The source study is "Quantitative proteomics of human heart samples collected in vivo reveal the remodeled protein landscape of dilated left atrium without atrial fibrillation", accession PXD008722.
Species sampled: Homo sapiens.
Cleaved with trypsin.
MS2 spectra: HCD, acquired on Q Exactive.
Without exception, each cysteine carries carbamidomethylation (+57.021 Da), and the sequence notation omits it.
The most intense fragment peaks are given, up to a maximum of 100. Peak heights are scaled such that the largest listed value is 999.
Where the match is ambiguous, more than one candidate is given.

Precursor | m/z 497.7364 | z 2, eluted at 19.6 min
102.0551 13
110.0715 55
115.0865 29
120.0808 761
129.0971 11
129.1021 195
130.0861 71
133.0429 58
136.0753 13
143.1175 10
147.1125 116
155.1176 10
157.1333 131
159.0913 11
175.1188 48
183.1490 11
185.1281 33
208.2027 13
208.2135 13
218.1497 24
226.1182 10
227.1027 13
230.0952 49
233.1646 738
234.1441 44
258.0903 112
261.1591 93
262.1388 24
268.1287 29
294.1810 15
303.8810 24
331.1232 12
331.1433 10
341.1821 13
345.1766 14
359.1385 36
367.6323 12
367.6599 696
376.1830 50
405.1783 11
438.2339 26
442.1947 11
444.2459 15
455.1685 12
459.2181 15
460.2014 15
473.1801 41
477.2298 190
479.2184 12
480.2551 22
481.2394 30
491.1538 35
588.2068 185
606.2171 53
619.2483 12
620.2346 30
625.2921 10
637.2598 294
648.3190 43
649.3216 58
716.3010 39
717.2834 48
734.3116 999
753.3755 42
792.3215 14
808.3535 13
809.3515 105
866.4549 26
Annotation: y1 147.1125, y2 262.1388, y3 376.1830, y4 477.2298, y5 637.2598, y6 734.3116, y6(2+) 367.6599, b2 261.1591, y1-18 129.1021, y1-17 130.0861, y4-18 459.2181, y4-17 460.2014, y5-18 619.2483, y5-17 620.2346, y6-17 717.2834, b6-17 716.3010, a2 233.1646, PC-28 internal 230.0952, PC internal 258.0903, TND internal 331.1232, PCT internal 359.1385, PCTN internal 473.1801, CTND internal 491.1538, PCTND internal 588.2068, immonium F 120.0808, immonium C(cam) 133.0429
Call: FLPCTNDK (99%)
Formula: C43H67N11O14S | Calculated mass: 993.4590 Da | Error: -0.7 ppm | Intensity explained: 82% | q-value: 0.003 | Protein: DDB1- and CUL4-associated factor 6 (DCAF6, Q58WW2) | Protein positions: 102-109 | Species: Homo sapiens | Observed mass: 993.458 Da | Residues the ladder does not order: F1-L2